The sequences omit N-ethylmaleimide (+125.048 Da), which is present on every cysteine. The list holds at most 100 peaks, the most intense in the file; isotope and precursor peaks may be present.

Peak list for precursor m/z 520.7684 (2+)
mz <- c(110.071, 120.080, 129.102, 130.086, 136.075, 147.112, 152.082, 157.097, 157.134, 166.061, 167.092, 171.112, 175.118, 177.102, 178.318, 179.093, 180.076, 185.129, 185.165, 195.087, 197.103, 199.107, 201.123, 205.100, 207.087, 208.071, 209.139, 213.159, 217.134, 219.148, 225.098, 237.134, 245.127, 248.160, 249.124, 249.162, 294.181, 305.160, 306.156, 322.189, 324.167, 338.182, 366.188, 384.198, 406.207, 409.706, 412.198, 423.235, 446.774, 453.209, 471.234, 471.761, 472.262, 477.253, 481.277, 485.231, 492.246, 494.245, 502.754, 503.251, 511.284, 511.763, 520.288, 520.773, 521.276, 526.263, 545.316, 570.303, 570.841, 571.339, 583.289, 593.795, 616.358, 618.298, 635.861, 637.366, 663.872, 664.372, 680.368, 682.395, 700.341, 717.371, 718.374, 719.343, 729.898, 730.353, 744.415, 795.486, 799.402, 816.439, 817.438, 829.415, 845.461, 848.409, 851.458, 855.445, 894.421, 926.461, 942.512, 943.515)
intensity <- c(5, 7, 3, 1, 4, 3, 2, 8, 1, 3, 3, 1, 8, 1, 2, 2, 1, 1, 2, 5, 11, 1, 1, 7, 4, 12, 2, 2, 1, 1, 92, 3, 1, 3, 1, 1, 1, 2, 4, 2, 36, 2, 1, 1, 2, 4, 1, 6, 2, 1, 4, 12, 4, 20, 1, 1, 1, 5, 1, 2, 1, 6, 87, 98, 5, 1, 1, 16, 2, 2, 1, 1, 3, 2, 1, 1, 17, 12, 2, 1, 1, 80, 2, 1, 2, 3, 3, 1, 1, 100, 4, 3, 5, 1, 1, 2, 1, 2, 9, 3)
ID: SHVFFTFR [confident, 99%]
Formula: C51H69N13O11; Calculated monoisotopic mass: 1039.5240 Da; Mass error: -1.6 ppm; Explained intensity: 65%; Bonds covered: 7 of 7; Measured neutral mass: 1039.522 Da; Order taken from the database: none
Ion assignments:
175.118,y1
322.189,y2
423.235,y3
570.303,y4
717.371,y5
816.439,y6
477.253,y7++
225.098,b2
324.167,b3
471.234,b4
618.298,b5
719.343,b6
305.160,y2-NH3
406.207,y3-NH3
700.341,y5-NH3
207.087,b2-H2O
306.156,b3-H2O
848.409,b7-H2O
197.103,a2
511.763,parent-H2O++
520.773,parent++
209.139,int HV-CO
237.134,int HV
249.124,int FT
110.071,imm H
120.080,imm F
521.276,parent++ isotope
718.374,y5 isotope
817.438,y6 isotope

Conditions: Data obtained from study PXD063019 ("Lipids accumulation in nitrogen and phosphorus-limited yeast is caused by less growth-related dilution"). Species in the dataset: Yarrowia lipolytica and Rhodotorula toruloides. Experimental condition: strain: IFO0880; material: cells; method: label-free data-dependent acquisition, Orbitrap Fusion Lumos. The enzyme used for digestion was trypsin. MS/MS fragmentation: HCD.